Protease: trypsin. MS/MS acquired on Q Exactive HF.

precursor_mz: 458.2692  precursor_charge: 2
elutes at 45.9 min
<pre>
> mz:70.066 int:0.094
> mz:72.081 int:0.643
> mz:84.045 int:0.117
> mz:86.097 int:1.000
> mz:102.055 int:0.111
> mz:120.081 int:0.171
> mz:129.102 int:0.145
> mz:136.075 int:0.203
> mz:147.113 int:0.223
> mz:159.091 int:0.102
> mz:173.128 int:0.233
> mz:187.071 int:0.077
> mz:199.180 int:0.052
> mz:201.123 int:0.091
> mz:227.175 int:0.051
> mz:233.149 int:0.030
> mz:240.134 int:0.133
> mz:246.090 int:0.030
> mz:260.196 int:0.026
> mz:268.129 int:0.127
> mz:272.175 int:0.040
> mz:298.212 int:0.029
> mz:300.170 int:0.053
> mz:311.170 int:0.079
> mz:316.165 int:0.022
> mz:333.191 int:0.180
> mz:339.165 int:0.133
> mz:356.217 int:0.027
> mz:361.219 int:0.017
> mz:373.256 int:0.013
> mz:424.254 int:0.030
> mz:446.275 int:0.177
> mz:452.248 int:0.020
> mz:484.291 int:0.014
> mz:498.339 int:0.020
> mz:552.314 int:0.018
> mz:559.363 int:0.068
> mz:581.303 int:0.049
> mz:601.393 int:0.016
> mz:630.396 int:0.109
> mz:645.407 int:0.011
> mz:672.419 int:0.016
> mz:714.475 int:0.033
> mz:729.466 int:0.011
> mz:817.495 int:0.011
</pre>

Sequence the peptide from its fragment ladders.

Precursor record: m/z 458.2692 | charge 2+ | neutral mass 914.524 Da.

y ions: C-terminus first, starting mass water plus a proton (19.018):
y1 147.113: +128.095 = K
y2 333.191: +186.078 = W
y3 446.275: +113.084 = L/I
y4 559.363: +113.088 = L/I
y5 630.396: +71.033 = A
y6 729.466: +99.070 = V
Intact peptide (MH+) less the final y ion: 186.07 = a mass that would fit W, or A + D, or E + G

These singly charged ions give only part of the sequence: <186.07>VALLWK. Each L may be isoleucine.

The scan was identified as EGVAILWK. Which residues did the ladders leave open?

EG weighs 186.064, for the gap of 186.07.
Total: 914.523 Da calculated, 914.524 Da from the precursor.

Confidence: firm
Fragment matches: 72.081 Imm-V; 84.045 Imm-E-18; 86.097 Imm-L/I; 102.055 a1; 129.102 y1-18; 147.113 y1; 159.091 Imm-W; 187.071 b2; 199.180 int. IL-28; 227.175 int. IL; 268.129 b3-18; 272.175 int. LW-28; 298.212 int. AIL; 300.170 int. LW; 316.165 y2-17; 333.191 y2; 339.165 b4-18; 446.275 y3; 452.248 b5-18; 484.291 int. AILW; 559.363 y4; 630.396 y5; 729.466 y6